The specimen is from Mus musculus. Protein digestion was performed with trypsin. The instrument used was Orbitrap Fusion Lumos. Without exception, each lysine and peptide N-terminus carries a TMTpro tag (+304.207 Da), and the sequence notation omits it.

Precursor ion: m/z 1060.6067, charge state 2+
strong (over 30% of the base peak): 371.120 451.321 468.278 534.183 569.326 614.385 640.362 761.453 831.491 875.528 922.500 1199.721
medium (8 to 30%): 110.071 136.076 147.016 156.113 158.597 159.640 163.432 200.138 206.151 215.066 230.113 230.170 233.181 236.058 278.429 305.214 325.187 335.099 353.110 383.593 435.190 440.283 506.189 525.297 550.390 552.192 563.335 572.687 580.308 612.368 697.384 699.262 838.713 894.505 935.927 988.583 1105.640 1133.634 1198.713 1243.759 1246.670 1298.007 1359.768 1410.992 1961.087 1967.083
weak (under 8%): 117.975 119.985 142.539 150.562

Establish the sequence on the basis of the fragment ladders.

Precursor at m/z 1060.6067 and 2+, hence neutral mass 2119.199 Da.

y ions read from the C-terminal end; the starting point is water plus a proton (19.018):
y1 451.321: +432.303 = K(+304.21)
y2 614.385: +163.064 = Y
y3 761.453: +147.068 = F
y5 988.583: +227.130 = a gap, perhaps A + R, or L/I + N, or Q + V
y7 1198.713: +210.130 = a gap, perhaps L/I + P
Gap from the last y ion to MH+: 921.49 = a gap, not read here

From the N-terminus, the b series, with one proton (1.007) as its origin:
b1 468.278: +467.271 = Y with the terminal +304.21
b2 569.326: +101.048 = T
b3 640.362: +71.036 = A
b4 697.384: +57.022 = G
b6 922.500: +225.116 = a gap, perhaps P + Q
b ion 1246.670: +324.170 = a gap, not read here
b ion 1359.768: +113.098 = L/I
MH+ - H2O - last b ion: 742.43 = a gap, not read here

Joining the ladders at b 1246.670 and y 988.583: 114.04 = N

These singly charged ions give only part of the sequence: YTAG[225.116][210.130]NLFYK. Any L could be I.

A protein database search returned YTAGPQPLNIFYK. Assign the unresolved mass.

225.116: PQ, 225.111 by calculation
210.130: PL, 210.137 by calculation
Calculated mass 2119.196 Da; observed 2119.199 Da.

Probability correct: 99%
Identified fragments:
136.076: imm(Y)
230.113: internal TAG
305.214: whole tag
325.187: internal PLN
440.283: a1
451.321: y1
468.278: b1
569.326: b2
612.368: a3
614.385: y2
640.362: b3
697.384: b4
761.453: y3
894.505: a6
922.500: b6
988.583: y5
1198.713: y7
1246.670: b9
1359.768: b10